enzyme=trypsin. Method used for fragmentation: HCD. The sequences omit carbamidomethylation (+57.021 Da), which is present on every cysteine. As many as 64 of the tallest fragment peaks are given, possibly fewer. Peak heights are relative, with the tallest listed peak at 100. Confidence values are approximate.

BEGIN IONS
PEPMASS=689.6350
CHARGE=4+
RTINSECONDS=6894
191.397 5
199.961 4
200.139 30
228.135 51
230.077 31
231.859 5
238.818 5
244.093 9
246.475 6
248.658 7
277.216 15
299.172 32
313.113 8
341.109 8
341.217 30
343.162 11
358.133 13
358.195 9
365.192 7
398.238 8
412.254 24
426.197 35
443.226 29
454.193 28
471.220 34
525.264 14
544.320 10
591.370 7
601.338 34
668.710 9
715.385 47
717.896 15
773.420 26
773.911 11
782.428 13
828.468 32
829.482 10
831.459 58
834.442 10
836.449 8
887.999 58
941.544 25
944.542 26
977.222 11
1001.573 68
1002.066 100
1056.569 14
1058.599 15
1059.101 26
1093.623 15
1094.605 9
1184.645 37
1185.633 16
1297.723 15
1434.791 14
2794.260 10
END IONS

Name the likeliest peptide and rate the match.
GADNLVAINLIVQHIQDILNGGPSKR
Est. probability: 99%

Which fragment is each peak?
| m/z | ion |
|---|---|
| 200.139 | int NL-CO |
| 228.135 | int NL |
| 230.077 | int DN |
| 244.093 | b3 |
| 299.172 | int AIN |
| 341.109 | b4-NH3 |
| 341.217 | int INL |
| 343.162 | int DNL |
| 358.133 | b4 |
| 358.195 | y7^2 |
| 365.192 | int VQH |
| 398.238 | int NLVA |
| 412.254 | int AINL |
| 443.226 | a5 |
| 454.193 | b5-NH3 |
| 471.220 | b5 |
| 544.320 | y5 |
| 601.338 | y6 |
| 715.385 | y7 |
| 717.896 | y13^2 |
| 773.420 | y14-NH3^2 |
| 828.468 | y8 |
| 831.459 | y15^2 |
| 887.999 | y16^2 |
| 941.544 | y9 |
| 944.542 | y17^2 |
| 1001.573 | y18^2 |
| 1002.066 | y18^2 13C |
| 1056.569 | y10 |
| 1093.623 | y20^2 |
| 1184.645 | y11 |
| 1297.723 | y12 |
| 1434.791 | y13 |

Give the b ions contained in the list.
b3, b4 and b5.

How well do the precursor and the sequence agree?
The calculated m/z is 689.6358, so the error is -1.1 ppm.